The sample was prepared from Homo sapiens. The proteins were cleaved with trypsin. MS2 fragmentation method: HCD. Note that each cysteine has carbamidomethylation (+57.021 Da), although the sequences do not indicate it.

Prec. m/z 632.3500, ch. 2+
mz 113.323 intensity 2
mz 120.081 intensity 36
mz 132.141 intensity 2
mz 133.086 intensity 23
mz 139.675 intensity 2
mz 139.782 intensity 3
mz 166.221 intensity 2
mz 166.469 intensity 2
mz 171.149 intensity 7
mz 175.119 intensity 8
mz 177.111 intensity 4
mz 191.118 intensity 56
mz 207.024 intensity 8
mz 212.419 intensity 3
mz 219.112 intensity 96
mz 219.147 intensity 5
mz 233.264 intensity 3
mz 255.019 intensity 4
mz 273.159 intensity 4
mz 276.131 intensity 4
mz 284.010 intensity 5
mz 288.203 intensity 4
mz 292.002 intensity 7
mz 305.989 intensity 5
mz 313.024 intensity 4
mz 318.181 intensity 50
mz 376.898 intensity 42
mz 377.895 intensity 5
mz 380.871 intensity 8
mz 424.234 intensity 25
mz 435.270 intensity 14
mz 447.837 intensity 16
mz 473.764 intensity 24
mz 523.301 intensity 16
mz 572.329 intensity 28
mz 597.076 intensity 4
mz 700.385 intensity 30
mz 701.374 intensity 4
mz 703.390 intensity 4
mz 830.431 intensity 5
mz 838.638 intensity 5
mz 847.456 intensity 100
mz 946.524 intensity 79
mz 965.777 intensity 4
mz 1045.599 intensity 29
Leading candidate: AFVVFQHFIR - 99%
Chemical formula: C63H90N16O12
Calculated mass: 1262.6924 Da
Mass error: -5.5 ppm
Share of listed intensity explained: 76%
Source protein: Zinc finger protein 404 (ZNF404, Q494X3)
Protein positions: 167-176
Neutral mass: 1262.685 Da
Identified fragments: 120.081 is imm. F | 175.119 is y1+ | 191.118 is a2+ | 219.112 is b2+ | 288.203 is y2+ | 318.181 is b3+ | 424.234 is y6++ | 435.270 is y3+ | 473.764 is y7++ | 523.301 is y8++ | 572.329 is y4+ | 700.385 is y5+ | 830.431 is y6-NH3+ | 847.456 is y6+ | 946.524 is y7+ | 1045.599 is y8+